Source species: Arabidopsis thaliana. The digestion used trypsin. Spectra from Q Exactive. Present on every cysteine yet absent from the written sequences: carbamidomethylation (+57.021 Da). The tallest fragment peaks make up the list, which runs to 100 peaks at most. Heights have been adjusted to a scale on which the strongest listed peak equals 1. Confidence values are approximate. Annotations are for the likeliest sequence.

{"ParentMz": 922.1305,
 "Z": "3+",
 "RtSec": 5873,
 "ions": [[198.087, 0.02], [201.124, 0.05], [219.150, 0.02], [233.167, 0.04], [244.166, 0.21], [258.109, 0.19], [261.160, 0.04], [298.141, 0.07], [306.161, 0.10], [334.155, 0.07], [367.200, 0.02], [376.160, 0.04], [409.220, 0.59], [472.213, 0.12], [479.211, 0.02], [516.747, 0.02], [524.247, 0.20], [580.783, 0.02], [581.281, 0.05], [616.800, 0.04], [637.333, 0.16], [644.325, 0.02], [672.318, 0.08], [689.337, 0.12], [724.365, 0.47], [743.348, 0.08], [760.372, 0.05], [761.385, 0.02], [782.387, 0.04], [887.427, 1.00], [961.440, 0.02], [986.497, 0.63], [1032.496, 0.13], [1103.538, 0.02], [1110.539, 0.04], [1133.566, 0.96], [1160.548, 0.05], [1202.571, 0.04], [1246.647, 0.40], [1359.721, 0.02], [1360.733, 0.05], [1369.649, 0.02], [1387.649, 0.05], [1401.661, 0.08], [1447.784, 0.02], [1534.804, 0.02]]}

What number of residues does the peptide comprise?
The peptide has 27 residues.

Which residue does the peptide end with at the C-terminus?
Arginine [R].

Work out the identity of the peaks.
201.124 is int. SL; 233.167 is int. LF-CO; 261.160 is int. LF; 306.161 is a2; 334.155 is b2; 409.220 is y3; 479.211 is int. YSLD; 524.247 is y4; 637.333 is y5; 672.318 is b6-NH3; 689.337 is b6; 724.365 is y6; 743.348 is b7-NH3; 760.372 is b7; 887.427 is y7; 961.440 is b10; 986.497 is y8; 1032.496 is b11; 1103.538 is b12; 1133.566 is y9; 1160.548 is b13; 1246.647 is y10; 1359.721 is y11; 1387.649 is b16-H2O

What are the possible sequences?
1. WFAGNLASGGAAGASSLLFVYSLDYAR [confident]

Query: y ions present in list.
y3, y4, y5, y6, y7, y8, y9, y10 and y11.

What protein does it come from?
ADP,ATP carrier protein 2, mitochondrial (AAC2, P40941), residues 188 to 214; it is shared, with other genes numbering 4.